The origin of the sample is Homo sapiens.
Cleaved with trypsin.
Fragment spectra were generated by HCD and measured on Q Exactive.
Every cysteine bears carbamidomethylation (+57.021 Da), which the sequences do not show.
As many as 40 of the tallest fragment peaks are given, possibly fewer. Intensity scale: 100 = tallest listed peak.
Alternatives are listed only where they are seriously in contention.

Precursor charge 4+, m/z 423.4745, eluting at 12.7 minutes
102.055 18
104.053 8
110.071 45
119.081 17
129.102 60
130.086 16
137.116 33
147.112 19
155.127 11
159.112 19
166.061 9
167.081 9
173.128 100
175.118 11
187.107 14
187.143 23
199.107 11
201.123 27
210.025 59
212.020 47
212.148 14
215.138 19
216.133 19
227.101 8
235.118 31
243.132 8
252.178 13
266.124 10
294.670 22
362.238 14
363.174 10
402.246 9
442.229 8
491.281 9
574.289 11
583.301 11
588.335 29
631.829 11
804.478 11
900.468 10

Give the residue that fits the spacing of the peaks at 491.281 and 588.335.
A difference of 97.054 is observed; it matches proline (P), residue mass 97.053.

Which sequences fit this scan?
VSLEPHQGPGTPESKK (firm)

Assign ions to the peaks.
[(102.055, "immonium E"), (110.071, "immonium H"), (129.102, "y1-H2O"), (130.086, "y1-NH3"), (147.112, "y1"), (159.112, "a2"), (187.107, "b2"), (294.670, "y5++"), (362.238, "y3"), (363.174, "internal PHQ"), (442.229, "y9-NH3++"), (491.281, "y4"), (574.289, "y11-H2O++"), (583.301, "y11++"), (588.335, "y5"), (631.829, "y12++"), (900.468, "y9")]